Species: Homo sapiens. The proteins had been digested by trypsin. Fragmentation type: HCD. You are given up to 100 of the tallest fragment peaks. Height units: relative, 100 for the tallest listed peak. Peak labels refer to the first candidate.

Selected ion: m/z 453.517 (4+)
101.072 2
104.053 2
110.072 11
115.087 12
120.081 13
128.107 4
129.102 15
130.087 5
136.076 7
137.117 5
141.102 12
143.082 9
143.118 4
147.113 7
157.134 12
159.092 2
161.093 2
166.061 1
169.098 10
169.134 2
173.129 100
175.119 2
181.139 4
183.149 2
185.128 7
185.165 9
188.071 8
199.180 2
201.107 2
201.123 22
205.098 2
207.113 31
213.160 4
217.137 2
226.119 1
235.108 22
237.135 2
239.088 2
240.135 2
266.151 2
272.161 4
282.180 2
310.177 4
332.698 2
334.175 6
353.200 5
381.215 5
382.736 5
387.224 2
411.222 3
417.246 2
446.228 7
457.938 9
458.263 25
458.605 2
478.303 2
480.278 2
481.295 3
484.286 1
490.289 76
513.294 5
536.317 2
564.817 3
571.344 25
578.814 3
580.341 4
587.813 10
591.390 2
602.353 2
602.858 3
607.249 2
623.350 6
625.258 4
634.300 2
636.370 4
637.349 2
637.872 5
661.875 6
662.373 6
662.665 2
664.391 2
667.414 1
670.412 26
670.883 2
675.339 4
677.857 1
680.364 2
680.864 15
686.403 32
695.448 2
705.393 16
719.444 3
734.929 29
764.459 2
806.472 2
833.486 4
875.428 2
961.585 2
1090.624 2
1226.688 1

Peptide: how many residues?
The peptide has 17 residues.

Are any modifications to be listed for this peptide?
No.

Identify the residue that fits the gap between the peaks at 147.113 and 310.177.
The gap amounts to 163.064; the matching residue is tyrosine (Y) at residue mass 163.063.

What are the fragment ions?
immonium Q 101.072 | int. AA-CO 115.087 | y1-H2O 129.102 | y1-NH3 130.087 | immonium Y 136.076 | int. AP-CO 141.102 | int. AA 143.082 | y1 147.113 | int. LA-CO 157.134 | int. AP 169.098 | a2 173.129 | int. LA 185.128 | b2 201.123 | int. AY-CO 207.113 | int. PQ 226.119 | int. AY 235.108 | int. AAP 240.135 | int. APP 266.151 | b3 272.161 | int. PAL 282.180 | y2 310.177 | int. VAY 334.175 | y6++ 353.200 | y3 381.215 | int. PALE 411.222 | y7++ 417.246 | y12+++ 457.938 | y4 480.278 | y8++ 481.295 | y13+++ 490.289 | b12++ 602.353 | int. PPALEK 636.370 | y11++ 637.872 | int. PALEKK 667.414 | y12++ 686.403 | y6 705.393 | y13++ 734.929 | y7 833.486 | y8 961.585 | y9 1090.624

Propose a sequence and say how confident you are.
SLAAPPALEKKPQVAYK 0.99

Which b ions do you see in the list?
b2, b3 and b12.

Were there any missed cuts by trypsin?
1; cleavage was missed after K10.

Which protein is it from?
Pleckstrin homology domain-containing family A member 2 (PLEKHA2, Q9HB19), residues 131 to 147.